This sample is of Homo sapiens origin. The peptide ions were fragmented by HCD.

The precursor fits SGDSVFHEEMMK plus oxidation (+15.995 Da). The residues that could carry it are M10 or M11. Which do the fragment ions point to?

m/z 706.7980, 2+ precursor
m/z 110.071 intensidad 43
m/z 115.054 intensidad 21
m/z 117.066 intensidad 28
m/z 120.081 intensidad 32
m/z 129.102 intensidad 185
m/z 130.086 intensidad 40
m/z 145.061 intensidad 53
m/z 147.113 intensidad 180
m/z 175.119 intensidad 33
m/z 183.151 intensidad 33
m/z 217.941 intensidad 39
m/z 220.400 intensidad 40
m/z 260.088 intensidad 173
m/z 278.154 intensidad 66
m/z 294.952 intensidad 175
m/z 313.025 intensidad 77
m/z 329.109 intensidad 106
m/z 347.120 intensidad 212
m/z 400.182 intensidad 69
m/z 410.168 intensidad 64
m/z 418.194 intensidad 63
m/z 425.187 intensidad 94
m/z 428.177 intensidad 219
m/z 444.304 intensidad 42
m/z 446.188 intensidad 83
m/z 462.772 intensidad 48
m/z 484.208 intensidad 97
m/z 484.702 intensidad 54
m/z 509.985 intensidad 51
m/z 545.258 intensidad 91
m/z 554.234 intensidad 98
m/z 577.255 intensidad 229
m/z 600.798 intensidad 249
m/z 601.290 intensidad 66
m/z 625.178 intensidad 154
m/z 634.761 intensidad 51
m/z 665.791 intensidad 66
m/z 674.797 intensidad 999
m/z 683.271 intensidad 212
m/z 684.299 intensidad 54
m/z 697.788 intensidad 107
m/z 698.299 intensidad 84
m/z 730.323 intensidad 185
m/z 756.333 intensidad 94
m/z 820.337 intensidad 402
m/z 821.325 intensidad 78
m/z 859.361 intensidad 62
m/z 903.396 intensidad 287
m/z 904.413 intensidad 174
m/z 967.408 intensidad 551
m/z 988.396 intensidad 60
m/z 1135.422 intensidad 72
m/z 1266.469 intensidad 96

The answer is M10, corresponding to SGDSVFHEEM[Oxidation]MK. A modification at M10 accounts for y2 at 278.154 and b10 at 1135.422, whereas one at M11 does not.

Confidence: 95%
Fragment matches:
ion	m/z
y1	147.113
y2	278.154
y3	425.187
y4	554.234
y5	683.271
y6	820.337
y7	967.408
y7^2	484.208
y9^2	577.255
y10^2	634.761
b2	145.061
b3	260.088
b4	347.120
b5	446.188
b7	730.323
b8	859.361
b9	988.396
b10	1135.422
b11	1266.469
y1-18	129.102
y1-17	130.086
y6-64	756.333
y9-64^2	545.258
b4-18	329.109
b5-18	428.177
a2	117.066
a5	418.194
precursor-64^2	674.797
precursor-18^2	697.788
H immonium	110.071
F immonium	120.081